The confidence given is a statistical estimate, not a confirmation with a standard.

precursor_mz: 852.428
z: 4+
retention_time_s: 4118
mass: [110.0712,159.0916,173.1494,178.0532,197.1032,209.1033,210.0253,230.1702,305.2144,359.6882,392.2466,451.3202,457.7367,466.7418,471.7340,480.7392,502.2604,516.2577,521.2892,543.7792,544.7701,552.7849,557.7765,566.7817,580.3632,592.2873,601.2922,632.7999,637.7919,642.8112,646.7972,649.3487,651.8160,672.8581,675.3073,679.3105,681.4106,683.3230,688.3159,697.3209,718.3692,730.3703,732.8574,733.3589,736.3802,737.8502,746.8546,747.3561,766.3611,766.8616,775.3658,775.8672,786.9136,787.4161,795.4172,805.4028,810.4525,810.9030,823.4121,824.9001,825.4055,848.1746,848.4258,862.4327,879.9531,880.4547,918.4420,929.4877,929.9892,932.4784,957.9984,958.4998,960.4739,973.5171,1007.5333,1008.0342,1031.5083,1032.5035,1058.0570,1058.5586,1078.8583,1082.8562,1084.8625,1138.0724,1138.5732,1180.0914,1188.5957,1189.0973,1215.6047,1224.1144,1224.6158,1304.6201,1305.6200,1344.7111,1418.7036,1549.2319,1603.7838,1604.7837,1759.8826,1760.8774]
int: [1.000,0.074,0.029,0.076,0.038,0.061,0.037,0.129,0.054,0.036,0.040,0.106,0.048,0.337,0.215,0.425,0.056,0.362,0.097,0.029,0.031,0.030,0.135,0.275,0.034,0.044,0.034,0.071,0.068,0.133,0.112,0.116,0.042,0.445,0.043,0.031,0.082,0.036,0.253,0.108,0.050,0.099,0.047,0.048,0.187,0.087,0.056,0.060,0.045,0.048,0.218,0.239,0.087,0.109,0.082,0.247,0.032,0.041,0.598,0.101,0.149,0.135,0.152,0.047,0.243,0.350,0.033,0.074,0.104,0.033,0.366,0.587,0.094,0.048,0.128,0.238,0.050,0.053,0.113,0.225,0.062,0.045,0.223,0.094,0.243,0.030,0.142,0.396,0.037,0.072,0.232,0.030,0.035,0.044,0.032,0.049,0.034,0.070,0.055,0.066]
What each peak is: 110.0712 [imm(H)] | 823.4121 [b5+] | 958.4998 [y14++ M+1] | 672.8581 [y9++] | 480.7392 [b6++] | 1189.0973 [y18++ M+1] | 957.9984 [y14++] | 516.2577 [b7++] | 880.4547 [y12++ M+1] | 566.7817 [b8++] | 688.3159 [b10-H2O++] | 805.4028 [b5-H2O+] | 1138.5732 [y17++ M+1] | 879.9531 [y12++] | 775.8672 [b12++ M+1] | 1008.0342 [y15++ M+1] | 1058.5586 [y16++ M+1] | 775.3658 [b12++] | 471.7340 [b6-H2O++] | 736.3802 [b4+] | 848.4258 [p-NH3++++ M+1] | 825.4055 [b13++ M+1] | 1188.5957 [y18++] | 557.7765 [b8-H2O++] | 848.1746 [p-NH3++++] | 1007.5333 [y15++] | 649.3487 [b3+] | 1058.0570 [y16++] | 646.7972 [b9++] | 787.4161 [y11++ M+1] | 697.3209 [b10++] | 451.3202 [y1+] | 929.9892 [y13++ M+1] | 824.9001 [b13++] | 730.3703 [y10++] | 521.2892 [b2+] | 960.4739 [b6+] | 1138.0724 [y17++] | 737.8502 [b11-H2O++] | 786.9136 [y11++] | 681.4106 [y3+] | 795.4172 [a5+] | 159.0916 [imm(W)] | 929.4877 [y13++] | 1224.1144 [y19++] | 637.7919 [b9-H2O++] | 209.1033 [internal-HA] | 747.3561 [b11++ M+1] | 746.8546 [b11++] | 305.2144 [tag ion] | 1032.5035 [b7+ M+1] | 718.3692 [b4-H2O+] | 1031.5083 [b7+] | 766.8616 [b12-H2O++ M+1] | 973.5171 [y5+] | 766.3611 [b12-H2O++] | 1344.7111 [y9+] | 392.2466 [b1+] | 1215.6047 [y19-NH3++] | 580.3632 [y2+] | 932.4784 [a6+] | 810.4525 [y4+] | 1180.0914 [y18-NH3++]
Plausible peptides: {"(tmtpro)-SEQSSHATC(cam)TVGVWIDAGSRYETEK(tmtpro)": "99%"}
Formula: C133[13C]14H230N36[15N]4O50S
Theoretical neutral mass: 3405.6756 Da
Matched intensity: 81%
Bonds covered: 21 of 24
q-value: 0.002
Protein's organism: Mus musculus
Precursor neutral mass: 3405.683 Da
Termini: one end was not made by the enzyme
Residues the ladder does not order: A17-R20

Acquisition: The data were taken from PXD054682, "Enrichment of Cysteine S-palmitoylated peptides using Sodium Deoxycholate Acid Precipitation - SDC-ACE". The study covers Acyrthosiphon pisum and Mus musculus. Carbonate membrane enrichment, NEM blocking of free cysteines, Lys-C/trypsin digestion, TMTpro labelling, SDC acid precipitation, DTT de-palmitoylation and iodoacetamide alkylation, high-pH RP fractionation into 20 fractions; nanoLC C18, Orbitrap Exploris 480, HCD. The sample: material: tissue membrane protein fraction (pooled TMT mix of six tissues); tmt channels: kidney, heart, brain, liver, brown adipose tissue, white adipose tissue (2 replicates each), tissue mixture; extract: SDC-ACE enriched de-palmitoylated peptides; method: TMTpro labelling, high pH RP fractionation, Orbitrap Exploris 480, HCD; fraction: high pH fraction 04. The digest was prepared with trypsin. Ions fragmented via HCD.